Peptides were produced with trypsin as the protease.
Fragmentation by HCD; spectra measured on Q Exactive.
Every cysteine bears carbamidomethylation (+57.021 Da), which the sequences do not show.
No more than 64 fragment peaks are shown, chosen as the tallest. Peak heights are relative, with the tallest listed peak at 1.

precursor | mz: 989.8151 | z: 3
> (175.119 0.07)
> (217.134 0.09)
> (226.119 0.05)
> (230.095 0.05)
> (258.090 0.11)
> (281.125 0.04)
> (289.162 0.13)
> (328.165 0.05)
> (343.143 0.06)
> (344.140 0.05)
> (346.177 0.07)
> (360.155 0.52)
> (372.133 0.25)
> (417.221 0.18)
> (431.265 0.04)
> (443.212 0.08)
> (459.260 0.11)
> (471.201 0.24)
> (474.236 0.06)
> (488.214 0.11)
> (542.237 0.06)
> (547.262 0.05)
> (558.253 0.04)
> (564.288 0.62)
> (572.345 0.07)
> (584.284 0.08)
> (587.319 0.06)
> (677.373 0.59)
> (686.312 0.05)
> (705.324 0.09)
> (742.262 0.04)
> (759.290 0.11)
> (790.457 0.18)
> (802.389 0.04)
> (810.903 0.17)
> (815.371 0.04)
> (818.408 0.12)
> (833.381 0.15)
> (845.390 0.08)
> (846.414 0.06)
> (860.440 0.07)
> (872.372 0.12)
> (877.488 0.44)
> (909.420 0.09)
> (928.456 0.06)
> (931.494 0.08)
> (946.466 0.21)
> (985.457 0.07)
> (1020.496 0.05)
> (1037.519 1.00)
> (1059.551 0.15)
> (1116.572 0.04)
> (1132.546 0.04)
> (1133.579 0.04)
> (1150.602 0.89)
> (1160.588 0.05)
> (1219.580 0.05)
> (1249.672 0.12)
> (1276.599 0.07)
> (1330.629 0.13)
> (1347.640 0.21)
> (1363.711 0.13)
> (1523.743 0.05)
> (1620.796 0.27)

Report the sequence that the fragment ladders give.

Given a precursor m/z of 989.8151 and a charge of 3+, the neutral mass equals 2966.423 Da.

The y series goes from the C-terminus, and its starting value is water plus a proton (19.018):
y1 175.119: +156.101 = R
y2 289.162: +114.043 = N
y3 417.221: +128.059 = Q
y4 564.288: +147.067 = F
y5 677.373: +113.085 = L/I
y6 790.457: +113.084 = L/I
y7 877.488: +87.031 = S
y8 1037.519: +160.031 = C(+57.02)
y9 1150.602: +113.083 = L/I
y10 1249.672: +99.070 = V
y11 1363.711: +114.039 = N
y12 1523.743: +160.032 = C(+57.02)
y13 1620.796: +97.053 = P
Intact peptide (MH+) less the final y ion: 1346.63 = an unassigned stretch

Series: b; read from: N-terminus; start: a proton (1.007):
b? 226.119: +225.112 = perhaps P + Q (order unknown)
b? 488.214: +262.095 = perhaps D + F, or M + M (order unknown)
b? 686.312: +198.098 = perhaps P + T (order unknown)
b? 833.381: +147.069 = F
b? 946.466: +113.085 = L/I
b? 1059.551: +113.085 = L/I
b? 1116.572: +57.021 = G
b? 1276.599: +160.027 = C(+57.02)
b? 1347.640: +71.041 = A

Combined: <225.112><262.095><198.098>FLLGCAPCNVLCSLLFQNR. These steps give only the mass of each gap. Any L could be I.

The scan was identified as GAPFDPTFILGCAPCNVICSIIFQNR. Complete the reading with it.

225.112 = GAP (calculated 225.111)
262.095 = FD (calculated 262.095)
198.098 = PT (calculated 198.100)
The peptide's calculated mass is 2966.424 Da.

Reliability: 99%
Identified fragments: y1 = 175.119; y2 = 289.162; y3 = 417.221; y4 = 564.288; y5 = 677.373; y6 = 790.457; y7 = 877.488; y8 = 1037.519; y9 = 1150.602; y10 = 1249.672; y11 = 1363.711; y12 = 1523.743; y13 = 1620.796; y13(2+) = 810.903; y14(2+) = 846.414; b3 = 226.119; b5 = 488.214; b7 = 686.312; b8 = 833.381; b9 = 946.466; b10 = 1059.551; b11 = 1116.572; b12 = 1276.599; b13 = 1347.640; y4-NH3 = 547.262; y8-NH3 = 1020.496; y9-NH3 = 1133.579; y13-NH3(2+) = 802.389; b8-H2O = 815.371; b9-H2O = 928.456; PC-CO internal = 230.095; PC internal = 258.090; PTF-H2O internal = 328.165; PTF internal = 346.177; PFD internal = 360.155; PCN internal = 372.133; FILG internal = 431.265; PTFI internal = 459.260; PCNV internal = 471.201; ICSI internal = 474.236; PFDPT internal = 558.253; PTFIL internal = 572.345; PCNVI internal = 584.284; PFDPTF internal = 705.324